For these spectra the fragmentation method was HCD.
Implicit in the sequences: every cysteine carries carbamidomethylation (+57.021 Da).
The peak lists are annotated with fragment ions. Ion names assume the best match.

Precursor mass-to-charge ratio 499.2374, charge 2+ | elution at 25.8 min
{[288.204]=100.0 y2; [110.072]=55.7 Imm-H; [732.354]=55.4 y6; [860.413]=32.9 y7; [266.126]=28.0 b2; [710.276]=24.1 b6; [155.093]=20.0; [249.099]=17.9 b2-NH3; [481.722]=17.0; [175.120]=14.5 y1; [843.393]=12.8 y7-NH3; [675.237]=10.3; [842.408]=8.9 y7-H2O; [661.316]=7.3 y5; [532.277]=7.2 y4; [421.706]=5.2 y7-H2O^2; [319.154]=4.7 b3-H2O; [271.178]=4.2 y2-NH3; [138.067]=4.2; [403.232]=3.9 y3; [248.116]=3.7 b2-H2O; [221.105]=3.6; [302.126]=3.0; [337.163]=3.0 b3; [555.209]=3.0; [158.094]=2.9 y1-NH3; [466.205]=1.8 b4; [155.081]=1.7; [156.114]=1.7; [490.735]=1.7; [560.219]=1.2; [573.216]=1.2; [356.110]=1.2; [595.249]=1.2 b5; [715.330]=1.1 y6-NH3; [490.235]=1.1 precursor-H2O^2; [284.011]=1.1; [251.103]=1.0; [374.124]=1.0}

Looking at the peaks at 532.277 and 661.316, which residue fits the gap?
Gap of 129.039 observed, consistent with residue mass 129.043 for glutamate (E).

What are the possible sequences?
#1 HQAEEDLR	0.90

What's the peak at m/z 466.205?
m/z 466.205 is assigned as b4, that is, the first 4 residues (HQAE), charge 1+.

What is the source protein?
Calponin-3 (CNN3, Q15417), residues 26 to 33.

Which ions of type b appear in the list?
b2, b3, b4, b5 and b6.

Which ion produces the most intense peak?
m/z 288.204 corresponds to y2, i.e. the last 2 residues (LR), charge 1+.